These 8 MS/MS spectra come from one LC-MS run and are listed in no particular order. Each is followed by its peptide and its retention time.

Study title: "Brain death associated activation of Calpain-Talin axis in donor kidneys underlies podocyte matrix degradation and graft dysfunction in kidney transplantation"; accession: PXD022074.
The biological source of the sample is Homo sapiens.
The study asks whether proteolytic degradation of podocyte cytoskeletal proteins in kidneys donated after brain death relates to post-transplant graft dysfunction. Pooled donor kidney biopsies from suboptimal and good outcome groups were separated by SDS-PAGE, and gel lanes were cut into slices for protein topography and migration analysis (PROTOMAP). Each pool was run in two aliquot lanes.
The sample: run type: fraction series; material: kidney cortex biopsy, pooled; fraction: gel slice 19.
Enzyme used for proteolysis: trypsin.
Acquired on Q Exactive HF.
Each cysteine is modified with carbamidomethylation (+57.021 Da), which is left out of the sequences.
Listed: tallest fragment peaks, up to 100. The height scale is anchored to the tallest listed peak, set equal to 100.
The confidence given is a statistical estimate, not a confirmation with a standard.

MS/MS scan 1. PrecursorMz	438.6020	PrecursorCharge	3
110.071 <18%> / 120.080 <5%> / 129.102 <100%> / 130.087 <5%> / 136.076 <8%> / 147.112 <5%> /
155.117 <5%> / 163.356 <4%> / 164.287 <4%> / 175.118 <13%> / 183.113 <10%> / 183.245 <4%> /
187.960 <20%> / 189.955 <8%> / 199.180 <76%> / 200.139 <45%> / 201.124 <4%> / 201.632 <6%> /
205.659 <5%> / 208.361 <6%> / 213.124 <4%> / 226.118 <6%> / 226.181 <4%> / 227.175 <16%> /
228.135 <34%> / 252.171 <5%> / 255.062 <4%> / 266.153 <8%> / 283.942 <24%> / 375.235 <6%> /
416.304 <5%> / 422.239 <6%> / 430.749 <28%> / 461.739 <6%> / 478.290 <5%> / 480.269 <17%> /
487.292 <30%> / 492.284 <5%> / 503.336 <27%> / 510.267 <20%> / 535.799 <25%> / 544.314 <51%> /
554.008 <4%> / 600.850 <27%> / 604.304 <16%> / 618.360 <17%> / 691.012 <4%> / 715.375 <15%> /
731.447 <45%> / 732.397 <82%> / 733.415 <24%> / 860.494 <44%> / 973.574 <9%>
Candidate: LLNLKNDSLRK
Certainty: 99%
Other contenders: none
Annotation: y1-H2O 129.10, y6 732.40, a2 199.18, y9++ 544.31, y3-NH3++ 200.14, y7 860.49, int LN 228.14, y8++ 487.29, y7++ 430.75, y4 503.34, y10++ 600.85, y9-NH3++ 535.80, y5 618.36, b2 227.18, y6-NH3 715.38, int SL-H2O 183.11, y8 973.57, y7-NH3++ 422.24, y4++ 252.17, y1 147.11, y1-NH3 130.09, y8-H2O++ 478.29, y3 416.30, int SL 201.12
Elution time: 32.6 minutes

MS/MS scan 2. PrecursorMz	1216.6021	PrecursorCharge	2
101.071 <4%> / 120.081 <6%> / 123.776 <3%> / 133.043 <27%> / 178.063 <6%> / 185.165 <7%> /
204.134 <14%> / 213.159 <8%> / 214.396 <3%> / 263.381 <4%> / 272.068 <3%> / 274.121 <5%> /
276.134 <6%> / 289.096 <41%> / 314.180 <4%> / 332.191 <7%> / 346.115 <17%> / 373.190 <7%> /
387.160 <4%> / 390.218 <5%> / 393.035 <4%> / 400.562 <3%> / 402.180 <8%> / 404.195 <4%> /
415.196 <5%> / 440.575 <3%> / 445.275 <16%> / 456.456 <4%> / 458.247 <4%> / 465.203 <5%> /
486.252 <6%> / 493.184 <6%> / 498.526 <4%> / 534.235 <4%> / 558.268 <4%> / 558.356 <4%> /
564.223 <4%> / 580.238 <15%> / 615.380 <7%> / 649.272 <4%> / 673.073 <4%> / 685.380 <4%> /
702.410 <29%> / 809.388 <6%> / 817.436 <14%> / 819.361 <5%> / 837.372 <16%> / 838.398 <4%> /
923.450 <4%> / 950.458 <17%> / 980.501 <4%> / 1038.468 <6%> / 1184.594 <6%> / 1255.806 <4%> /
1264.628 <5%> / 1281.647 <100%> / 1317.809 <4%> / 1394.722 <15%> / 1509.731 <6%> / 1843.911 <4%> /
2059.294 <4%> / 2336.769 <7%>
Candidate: VLCQGFAFDIPGFYDSGLLQGK
Certainty: 99%
Other contenders: none
Annotation: y12 1281.65, int CQ 289.10, y7 702.41, imm(C(cam)) 133.04, int CQG 346.12, y4 445.28, int PGFYD 580.24, y13 1394.72, y2 204.13, y8 817.44, b2 213.16, int LCQ 402.18, y6 615.38, b3 373.19, a2 185.17, y3 332.19, imm(F) 120.08, b9 1038.47, int CQGF 493.18, y11 1184.59, int GFA 276.13, int LC 274.12, y12-NH3 1264.63, y9 980.50, y3-H2O 314.18, b5 558.27, y5 558.36, y7-NH3 685.38, imm(Q) 101.07, b8 923.45
Elution time: 77.3 minutes

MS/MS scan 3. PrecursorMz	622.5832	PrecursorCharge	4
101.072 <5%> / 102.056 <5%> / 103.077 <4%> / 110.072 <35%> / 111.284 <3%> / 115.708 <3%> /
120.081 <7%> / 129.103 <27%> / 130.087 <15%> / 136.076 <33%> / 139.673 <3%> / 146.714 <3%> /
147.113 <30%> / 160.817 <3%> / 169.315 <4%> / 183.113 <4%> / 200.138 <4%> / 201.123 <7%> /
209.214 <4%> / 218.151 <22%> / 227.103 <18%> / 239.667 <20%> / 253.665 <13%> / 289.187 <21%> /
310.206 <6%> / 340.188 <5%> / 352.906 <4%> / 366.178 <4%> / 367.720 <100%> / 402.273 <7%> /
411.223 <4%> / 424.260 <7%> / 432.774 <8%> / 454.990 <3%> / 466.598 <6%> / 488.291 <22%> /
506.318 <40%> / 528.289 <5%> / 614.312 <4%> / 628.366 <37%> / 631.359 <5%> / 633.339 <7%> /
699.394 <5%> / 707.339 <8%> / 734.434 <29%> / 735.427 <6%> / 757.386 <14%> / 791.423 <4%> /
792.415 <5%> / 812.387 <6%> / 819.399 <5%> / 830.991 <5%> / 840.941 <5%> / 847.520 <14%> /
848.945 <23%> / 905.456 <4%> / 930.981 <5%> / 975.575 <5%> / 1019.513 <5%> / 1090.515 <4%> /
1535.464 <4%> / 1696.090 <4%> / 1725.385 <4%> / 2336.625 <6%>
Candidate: LRVHLDIQVGEHANNYPEIAAK
Certainty: 99%
Other contenders: none
Annotation: b6++ 367.72, b4 506.32, y6 628.37, imm(H) 110.07, imm(Y) 136.08, y1 147.11, b6 734.43, y1-H2O 129.10, b15++ 848.95, y2 218.15, b8++ 488.29, y3 289.19, int PE 227.10, y1-NH3 130.09, b20+++ 757.39, b7 847.52, b4++ 253.67, y13++ 707.34, y4 402.27, b7++ 424.26, y2-NH3 201.12, b12+++ 466.60, y15-NH3++ 812.39, b5++ 310.21, imm(Q) 101.07, b14+++ 528.29, b12++ 699.39, b8 975.58, int PEI 340.19, y9 1019.51, imm(E) 102.06, y8 905.46, y2-H2O 200.14, y11++ 614.31, int PEIA 411.22, y7 791.42, int HLD 366.18
Elution time: 93.9 minutes

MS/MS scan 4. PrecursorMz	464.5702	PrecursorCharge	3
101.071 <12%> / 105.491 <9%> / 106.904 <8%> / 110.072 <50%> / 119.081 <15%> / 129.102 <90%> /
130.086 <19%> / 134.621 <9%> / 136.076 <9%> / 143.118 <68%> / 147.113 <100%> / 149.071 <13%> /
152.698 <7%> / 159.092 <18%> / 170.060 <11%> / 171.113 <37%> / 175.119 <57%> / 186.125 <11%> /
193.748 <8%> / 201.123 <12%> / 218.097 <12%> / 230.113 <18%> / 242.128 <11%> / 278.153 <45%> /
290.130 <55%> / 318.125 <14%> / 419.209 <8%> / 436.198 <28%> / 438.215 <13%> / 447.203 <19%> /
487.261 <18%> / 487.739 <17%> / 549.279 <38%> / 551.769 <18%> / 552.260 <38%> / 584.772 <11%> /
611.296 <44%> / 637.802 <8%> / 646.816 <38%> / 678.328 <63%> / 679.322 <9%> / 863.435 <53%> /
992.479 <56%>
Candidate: VATQEGKEITCR
Certainty: 99%
Other contenders: none
Annotation: a2 143.12, y5 678.33, y1 175.12, y8 992.48, y7 863.44, y10++ 611.30, y4 549.28, y9-NH3++ 552.26, y11++ 646.82, b2 171.11, y3 436.20, int TQ 230.11, y9-H2O++ 551.77, y8-H2O++ 487.74, y2-NH3 318.13, imm(Q) 101.07, int GK 186.13, y11-H2O++ 637.80
Elution time: 23.9 minutes

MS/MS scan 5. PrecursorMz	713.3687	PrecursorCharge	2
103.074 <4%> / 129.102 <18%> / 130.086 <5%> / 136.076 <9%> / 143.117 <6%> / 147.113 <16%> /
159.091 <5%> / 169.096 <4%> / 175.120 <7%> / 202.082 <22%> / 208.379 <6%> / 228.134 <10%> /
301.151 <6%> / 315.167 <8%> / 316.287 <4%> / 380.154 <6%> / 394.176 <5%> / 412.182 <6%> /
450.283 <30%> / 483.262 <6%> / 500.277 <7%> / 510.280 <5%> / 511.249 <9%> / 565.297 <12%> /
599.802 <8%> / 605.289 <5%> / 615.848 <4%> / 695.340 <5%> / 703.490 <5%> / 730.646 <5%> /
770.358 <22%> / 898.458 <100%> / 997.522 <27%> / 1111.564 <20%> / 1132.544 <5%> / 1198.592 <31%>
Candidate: GGISNVWFDRFK
Certainty: 99%
Other contenders: none
Annotation: y6 898.46, y9 1198.59, y3 450.28, y7 997.52, int SN 202.08, y8 1111.56, y1-H2O 129.10, y1 147.11, b3 228.13, b6-NH3 511.25, b4 315.17, y9++ 599.80, int SNV 301.15, b5-NH3 412.18, y5-NH3 695.34, b10 1132.54, imm(W) 159.09, y1-NH3 130.09
Elution time: 52.9 minutes

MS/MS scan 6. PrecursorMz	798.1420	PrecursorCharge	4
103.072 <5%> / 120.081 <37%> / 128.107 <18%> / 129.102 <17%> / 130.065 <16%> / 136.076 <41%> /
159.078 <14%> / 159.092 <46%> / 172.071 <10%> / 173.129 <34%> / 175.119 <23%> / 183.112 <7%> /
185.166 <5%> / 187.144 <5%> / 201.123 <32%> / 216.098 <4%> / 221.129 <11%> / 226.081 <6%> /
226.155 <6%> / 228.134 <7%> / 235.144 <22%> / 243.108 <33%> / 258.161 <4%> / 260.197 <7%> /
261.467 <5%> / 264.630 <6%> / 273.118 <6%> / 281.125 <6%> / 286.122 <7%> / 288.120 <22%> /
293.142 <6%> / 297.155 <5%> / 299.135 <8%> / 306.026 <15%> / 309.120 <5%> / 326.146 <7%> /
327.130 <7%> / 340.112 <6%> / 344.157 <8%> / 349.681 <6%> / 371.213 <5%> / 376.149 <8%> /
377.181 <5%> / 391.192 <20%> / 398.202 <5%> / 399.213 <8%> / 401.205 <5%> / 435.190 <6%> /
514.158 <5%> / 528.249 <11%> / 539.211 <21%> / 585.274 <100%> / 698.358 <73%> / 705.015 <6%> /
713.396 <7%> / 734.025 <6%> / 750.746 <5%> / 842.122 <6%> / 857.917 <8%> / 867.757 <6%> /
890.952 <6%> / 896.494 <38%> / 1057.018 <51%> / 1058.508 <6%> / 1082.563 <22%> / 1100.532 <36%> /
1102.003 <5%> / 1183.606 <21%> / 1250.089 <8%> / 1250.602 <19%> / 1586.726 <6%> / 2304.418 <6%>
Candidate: VTNGAFTGEISPGMIKDCGATWVVLGHSER
Certainty: 99%
Other contenders: none
Annotation: y5 585.27, y6 698.36, y19++ 1057.02, imm(W) 159.09, y8 896.49, imm(F) 120.08, y20++ 1100.53, a2 173.13, int NGA 243.11, b2 201.12, y1 175.12, y9 1082.56, int TGE 288.12, y10 1183.61, y3 391.19, int TG 159.08, y4 528.25, int NG 172.07, y15++ 857.92, int TNGA 344.16, y7++ 399.21, y23++ 1250.09, b2-H2O 183.11, int PGM 286.12, y5++ 293.14, y6++ 349.68, int TNG 273.12, y20+++ 734.03, y14 1586.73, y19+++ 705.02, y4++ 264.63, int TGEI 401.21, int GAFT 377.18, b3-H2O 297.16, int TN 216.10
Elution time: 58.9 minutes

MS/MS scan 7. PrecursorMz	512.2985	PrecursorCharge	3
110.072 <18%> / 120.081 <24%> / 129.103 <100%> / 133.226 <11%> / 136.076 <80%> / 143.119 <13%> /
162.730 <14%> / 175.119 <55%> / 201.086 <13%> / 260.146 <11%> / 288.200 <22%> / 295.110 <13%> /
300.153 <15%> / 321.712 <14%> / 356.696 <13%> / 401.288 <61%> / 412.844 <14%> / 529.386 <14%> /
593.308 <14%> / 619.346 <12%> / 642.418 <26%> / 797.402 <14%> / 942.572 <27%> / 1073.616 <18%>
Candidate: KGLYMANDLKLLR
Certainty: 99%
Other contenders: none
Annotation: imm(Y) 136.08, y3 401.29, y1 175.12, y8 942.57, y2 288.20, y9 1073.62, y4 529.39, b5 593.31, int YM 295.11
Elution time: 49.8 minutes

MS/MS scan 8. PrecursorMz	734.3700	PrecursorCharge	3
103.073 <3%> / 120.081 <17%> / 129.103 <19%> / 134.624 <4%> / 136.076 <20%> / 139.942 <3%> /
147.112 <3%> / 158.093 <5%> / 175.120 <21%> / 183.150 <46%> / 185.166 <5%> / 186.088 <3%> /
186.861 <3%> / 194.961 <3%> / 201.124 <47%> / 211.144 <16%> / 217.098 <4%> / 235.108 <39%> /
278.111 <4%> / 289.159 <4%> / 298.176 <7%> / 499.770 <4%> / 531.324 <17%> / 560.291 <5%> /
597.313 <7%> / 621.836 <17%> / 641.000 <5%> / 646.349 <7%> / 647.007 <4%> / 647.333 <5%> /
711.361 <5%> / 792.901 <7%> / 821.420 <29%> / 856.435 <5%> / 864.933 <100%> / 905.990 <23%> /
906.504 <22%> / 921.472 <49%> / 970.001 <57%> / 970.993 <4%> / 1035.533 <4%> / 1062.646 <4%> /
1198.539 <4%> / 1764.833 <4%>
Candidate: DFPLSGYVELRYDDEVKR
Certainty: 99%
Other contenders: none
Annotation: y14++ 864.93, y16++ 970.00, y15++ 921.47, int LS 201.12, int PL-CO 183.15, a2 235.11, y13++ 821.42, y1 175.12, imm(Y) 136.08, imm(F) 120.08, y4 531.32, int PL 211.14, y12++ 792.90, y9++ 597.31, y5 646.35, int PLS 298.18, y1-NH3 158.09, y14-NH3++ 856.44, y11++ 711.36
Elution time: 56.4 minutes